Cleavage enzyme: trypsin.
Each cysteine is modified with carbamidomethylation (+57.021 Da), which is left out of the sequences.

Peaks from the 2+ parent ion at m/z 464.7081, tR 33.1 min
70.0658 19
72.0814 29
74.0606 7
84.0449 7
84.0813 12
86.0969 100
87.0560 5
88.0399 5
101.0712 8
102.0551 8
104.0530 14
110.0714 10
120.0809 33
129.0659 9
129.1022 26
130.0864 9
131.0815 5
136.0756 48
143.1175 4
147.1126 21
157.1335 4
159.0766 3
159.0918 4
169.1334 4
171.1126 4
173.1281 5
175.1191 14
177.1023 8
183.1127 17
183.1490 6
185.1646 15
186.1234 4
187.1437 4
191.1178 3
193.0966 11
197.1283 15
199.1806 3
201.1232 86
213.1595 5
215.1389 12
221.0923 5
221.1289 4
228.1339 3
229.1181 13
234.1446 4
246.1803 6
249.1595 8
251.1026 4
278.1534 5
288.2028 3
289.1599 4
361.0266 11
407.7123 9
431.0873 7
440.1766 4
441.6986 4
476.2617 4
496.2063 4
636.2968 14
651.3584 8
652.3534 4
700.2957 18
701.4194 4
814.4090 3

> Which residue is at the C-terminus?
Lysine, written K.

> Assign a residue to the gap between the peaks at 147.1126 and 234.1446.
Gap: 87.0320 | Match: serine (S) | Residue mass: 87.0320

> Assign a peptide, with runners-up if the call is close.
DLGFDM(ox)SK, 0.98

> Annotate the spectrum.
84.0813 imm. K-NH3
86.0969 imm. L/I
88.0399 a_1
104.0530 imm. M
120.0809 imm. F
129.1022 y_1-H2O
130.0864 y_1-NH3
143.1175 internal LG-CO
147.1126 y_1
171.1126 internal LG
201.1232 a_2
229.1181 b_2
234.1446 y_2
496.2063 y_4
636.2968 y_6-CH4SO
700.2957 y_6

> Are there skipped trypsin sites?
None were missed.

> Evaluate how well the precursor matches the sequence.
The m/z should be 464.7077 in theory, so the error is +0.9 ppm.

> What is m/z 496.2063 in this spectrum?
Ion: y_4. m/z: 496.2063. Corresponds to the last 4 residues (DMSK), charge 1+.